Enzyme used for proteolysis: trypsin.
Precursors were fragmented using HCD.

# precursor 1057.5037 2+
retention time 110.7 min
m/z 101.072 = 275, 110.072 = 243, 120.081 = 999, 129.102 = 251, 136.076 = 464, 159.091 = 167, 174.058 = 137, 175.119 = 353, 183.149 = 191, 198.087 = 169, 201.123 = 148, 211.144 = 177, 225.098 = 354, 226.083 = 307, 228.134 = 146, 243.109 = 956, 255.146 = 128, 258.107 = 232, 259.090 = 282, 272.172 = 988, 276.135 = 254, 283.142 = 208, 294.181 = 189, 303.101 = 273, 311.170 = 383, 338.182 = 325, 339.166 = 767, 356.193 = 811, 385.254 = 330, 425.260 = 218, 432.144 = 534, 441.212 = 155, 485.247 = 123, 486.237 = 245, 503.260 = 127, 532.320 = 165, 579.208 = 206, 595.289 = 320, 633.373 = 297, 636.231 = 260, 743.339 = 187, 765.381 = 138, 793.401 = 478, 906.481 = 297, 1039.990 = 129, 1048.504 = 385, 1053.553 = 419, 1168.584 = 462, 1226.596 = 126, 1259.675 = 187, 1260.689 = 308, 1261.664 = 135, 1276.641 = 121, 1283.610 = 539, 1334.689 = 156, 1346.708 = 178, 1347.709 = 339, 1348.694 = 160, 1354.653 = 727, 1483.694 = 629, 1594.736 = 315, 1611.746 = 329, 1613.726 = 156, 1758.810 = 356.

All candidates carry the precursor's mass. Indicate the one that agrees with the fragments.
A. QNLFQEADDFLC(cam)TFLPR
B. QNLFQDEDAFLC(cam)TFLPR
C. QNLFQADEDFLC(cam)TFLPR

It's A: QNLFQEADDFLC(cam)TFLPR.

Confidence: 0.99
Assignments: immonium F (120.081) | y2 (272.172) | b2 (243.109) | b3 (356.193) | b3-NH3 (339.166) | y11 (1354.653) | y12 (1483.694) | y10 (1283.610) | y6 (793.401) | y9 (1168.584) | y8 (1053.553) | precursor-H2O^2 (1048.504) | y14 (1758.810) | b2-H2O (225.098) | y1 (175.119) | y3 (385.254) | y13 (1611.746) | b3-H2O (338.182) | y13-NH3 (1594.736) | b2-NH3 (226.083) | y5 (633.373) | y7 (906.481) | a1 (101.072) | int FQ (276.135) | b4-NH3 (486.237) | int QE (258.107) | int LP-CO (183.149) | b6-NH3 (743.339) | int LP (211.144) | y4 (532.320) | int NL (228.134) | y2-NH3 (255.146) | b4 (503.260) | b4-H2O (485.247)